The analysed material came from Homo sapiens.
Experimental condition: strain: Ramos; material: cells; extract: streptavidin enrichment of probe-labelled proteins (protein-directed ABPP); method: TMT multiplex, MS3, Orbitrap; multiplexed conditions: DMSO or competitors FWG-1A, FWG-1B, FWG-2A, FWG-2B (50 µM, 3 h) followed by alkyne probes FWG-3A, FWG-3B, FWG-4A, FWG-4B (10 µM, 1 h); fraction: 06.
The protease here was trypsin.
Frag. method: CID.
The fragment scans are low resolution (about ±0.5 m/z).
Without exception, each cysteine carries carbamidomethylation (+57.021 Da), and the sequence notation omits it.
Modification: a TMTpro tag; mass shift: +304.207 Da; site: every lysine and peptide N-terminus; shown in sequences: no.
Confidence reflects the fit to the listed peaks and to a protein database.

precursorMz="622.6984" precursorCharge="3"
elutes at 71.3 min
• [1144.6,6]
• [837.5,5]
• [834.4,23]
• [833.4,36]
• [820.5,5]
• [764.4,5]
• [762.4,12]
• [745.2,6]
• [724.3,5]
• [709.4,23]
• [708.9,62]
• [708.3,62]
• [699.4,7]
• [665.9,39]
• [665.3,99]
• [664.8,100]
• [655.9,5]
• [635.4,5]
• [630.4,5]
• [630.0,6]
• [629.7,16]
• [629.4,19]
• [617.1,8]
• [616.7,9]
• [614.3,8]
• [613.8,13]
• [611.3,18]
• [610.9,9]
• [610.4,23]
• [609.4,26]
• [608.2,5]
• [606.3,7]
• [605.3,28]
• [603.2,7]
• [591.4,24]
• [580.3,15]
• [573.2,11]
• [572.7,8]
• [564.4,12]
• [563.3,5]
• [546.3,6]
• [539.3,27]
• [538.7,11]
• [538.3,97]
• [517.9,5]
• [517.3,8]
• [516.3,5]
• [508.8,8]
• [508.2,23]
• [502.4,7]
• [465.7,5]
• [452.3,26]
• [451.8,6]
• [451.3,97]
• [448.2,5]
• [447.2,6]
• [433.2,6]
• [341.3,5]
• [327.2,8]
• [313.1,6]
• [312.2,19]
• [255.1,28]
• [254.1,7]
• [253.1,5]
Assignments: b1 433.2, y1 451.3, b6(2+) 465.7, y7(2+) 517.3, y2 538.3, b2 546.3, b8(2+) 573.2, y3-H2O 591.4, a3 605.3, y3 609.4, p-H2O(3+) 616.7, b9(2+) 629.4, b10-H2O(2+) 655.9, b10(2+) 664.8, b11-H2O(2+) 699.4, b11(2+) 708.3, b4 762.4, y5-NH3 820.5, b5 833.4, b5 iso1 834.4, y5 837.5, b8 1144.6
Candidate: QLSEAPVDLASK
Conf.: high, 99%
Modified residues: only the fixed ones
Formula: C70[13C]14H142N16[15N]4O26
Monoisotopic mass: 1865.0755 Da
Precursor mass error: -1.2 ppm
Matched intensity: 49%
Backbone bonds with an ion: 10 of 11
From protein: TERF1-interacting nuclear factor 2 (TINF2, Q9BSI4)
Neutral mass: 1865.073 Da
Order not fixed by the main ion series: S3-E4